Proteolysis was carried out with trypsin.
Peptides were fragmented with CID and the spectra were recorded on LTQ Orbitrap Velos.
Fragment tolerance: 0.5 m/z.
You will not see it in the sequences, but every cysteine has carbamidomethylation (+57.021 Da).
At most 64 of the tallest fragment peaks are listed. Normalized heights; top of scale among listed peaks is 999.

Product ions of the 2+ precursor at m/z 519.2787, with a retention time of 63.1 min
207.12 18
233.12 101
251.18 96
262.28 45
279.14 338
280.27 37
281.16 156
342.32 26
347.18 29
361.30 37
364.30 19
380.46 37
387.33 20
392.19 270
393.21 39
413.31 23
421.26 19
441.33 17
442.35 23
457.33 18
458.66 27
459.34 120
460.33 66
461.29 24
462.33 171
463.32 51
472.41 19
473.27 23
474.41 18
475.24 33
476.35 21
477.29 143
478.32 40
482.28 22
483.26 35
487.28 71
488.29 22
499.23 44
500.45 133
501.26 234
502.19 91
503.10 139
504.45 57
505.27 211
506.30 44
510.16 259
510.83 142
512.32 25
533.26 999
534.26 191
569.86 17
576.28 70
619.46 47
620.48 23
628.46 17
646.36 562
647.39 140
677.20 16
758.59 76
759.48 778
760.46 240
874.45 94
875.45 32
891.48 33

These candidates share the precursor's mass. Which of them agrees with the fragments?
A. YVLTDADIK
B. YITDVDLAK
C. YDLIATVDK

C, that is, YDLIATVDK.

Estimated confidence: very high
Ions assigned: 251.18 (a2), 262.28 (y2), 279.14 (b2), 361.30 (y3), 392.19 (b3), 393.21 (b3 13C), 462.33 (y4), 463.32 (y4 13C), 477.29 (a4), 487.28 (b4-H2O), 488.29 (b4-H2O 13C), 505.27 (b4), 506.30 (b4 13C), 510.16 (precursor-H2O^2), 533.26 (y5), 534.26 (y5 13C), 576.28 (b5), 646.36 (y6), 647.39 (y6 13C), 759.48 (y7), 760.46 (y7 13C), 874.45 (y8), 875.45 (y8 13C), 891.48 (b8)